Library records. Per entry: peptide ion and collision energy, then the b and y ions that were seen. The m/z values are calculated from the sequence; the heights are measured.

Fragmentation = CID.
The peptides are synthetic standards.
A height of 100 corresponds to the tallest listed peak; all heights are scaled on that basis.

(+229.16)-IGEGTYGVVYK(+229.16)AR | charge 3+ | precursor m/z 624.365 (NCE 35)
(175.119 1%) <y1>;
(246.156 2%) <y2>;
(302.211 2%) <y3++>;
(343.254 13%) <b1>;
(383.742 9%) <y4++>;
(400.276 5%) <b2>;
(433.276 9%) <y5++>;
(482.811 7%) <y6++>;
(511.321 10%) <y7++>;
(529.318 19%) <b3>;
(586.340 48%) <b4>;
(592.853 100%) <y8++>;
(603.414 82%) <y3>;
(643.377 7%) <y9++>;
(671.888 39%) <y10++>;
(687.387 17%) <b5>;
(736.409 11%) <y11++>;
(764.920 48%) <y12++>;
(766.477 27%) <y4>;
(813.469 36%) <b11++>;
(848.987 40%) <b12++>;
(850.451 21%) <b6>;
(865.546 16%) <y5>;
(907.472 28%) <b7>;
(964.614 3%) <y6>;
(1006.541 15%) <b8>;
(1021.636 9%) <y7>;
(1105.609 6%) <b9>;
(1184.699 4%) <y8>;
(1285.747 1%) <y9>;
(1342.768 1%) <y10>

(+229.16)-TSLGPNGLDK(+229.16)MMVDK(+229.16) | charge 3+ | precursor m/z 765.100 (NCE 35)
(331.218 75%) <b1>;
(376.276 62%) <y1>;
(418.250 12%) <b2>;
(491.303 12%) <y2>;
(531.334 12%) <b3>;
(588.355 12%) <b4>;
(590.371 12%) <y3>;
(605.359 75%) <y6++>;
(662.872 100%) <y7++>;
(719.414 6%) <y8++>;
(721.412 44%) <y4>;
(747.925 69%) <y9++>;
(786.945 12%) <b11++>;
(799.451 6%) <b6>;
(852.452 31%) <y5>;
(853.473 25%) <y11++>;
(881.983 44%) <y12++>;
(901.999 12%) <b13++>;
(938.525 12%) <y13++>;
(959.513 88%) <b14++>;
(969.557 6%) <b8>;
(982.042 19%) <y14++>;
(1084.584 50%) <b9>

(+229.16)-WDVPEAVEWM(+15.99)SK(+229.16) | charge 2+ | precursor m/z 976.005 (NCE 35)
(376.276 3%) <y1>;
(416.250 7%) <b1>;
(463.308 6%) <y2>;
(531.276 100%) <b2>;
(610.343 3%) <y3>;
(630.345 58%) <b3>;
(661.337 1%) <y9++>;
(727.398 2%) <b4>;
(796.422 12%) <y4>;
(856.440 14%) <b5>;
(925.465 11%) <y5>;
(927.477 8%) <b6>;
(1024.533 5%) <y6>;
(1026.546 13%) <b7>;
(1095.571 8%) <y7>;
(1155.588 16%) <b8>;
(1224.613 2%) <y8>;
(1321.666 63%) <y9>;
(1341.668 6%) <b9>;
(1420.734 33%) <y10>;
(1488.703 3%) <b10>;
(1535.761 9%) <y11>;
(1575.735 1%) <b11>

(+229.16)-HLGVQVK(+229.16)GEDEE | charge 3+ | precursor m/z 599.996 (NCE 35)
(240.660 2%) <b2++>;
(269.171 2%) <b3++>;
(277.103 2%) <y2>;
(318.705 9%) <b4++>;
(367.229 6%) <b1>;
(382.734 43%) <b5++>;
(392.130 5%) <y3>;
(432.269 16%) <b6++>;
(468.230 2%) <y6++>;
(480.313 5%) <b2>;
(517.764 7%) <y7++>;
(521.173 3%) <y4>;
(537.335 11%) <b3>;
(578.194 45%) <y5>;
(581.793 8%) <y8++>;
(610.898 100%) <b7++>;
(631.327 3%) <y9++>;
(636.403 19%) <b4>;
(639.408 11%) <b8++>;
(659.838 6%) <y10++>;
(703.930 52%) <b9++>;
(716.380 7%) <y11++>;
(761.443 37%) <b10++>;
(764.462 7%) <b5>;
(825.964 13%) <b11++>;
(863.530 3%) <b6>;
(935.452 14%) <y6>;
(1034.520 10%) <y7>;
(1162.579 2%) <y8>

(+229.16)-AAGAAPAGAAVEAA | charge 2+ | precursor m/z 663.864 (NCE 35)
(290.135 8%) <y3>;
(301.207 15%) <b1>;
(389.203 8%) <y4>;
(460.240 15%) <y5>;
(500.303 15%) <b4>;
(571.340 100%) <b5>;
(588.299 15%) <y7>;
(739.430 31%) <b7>;
(756.389 77%) <y9>;
(827.426 15%) <y10>;
(867.489 38%) <b9>;
(938.526 38%) <b10>;
(1037.594 38%) <b11>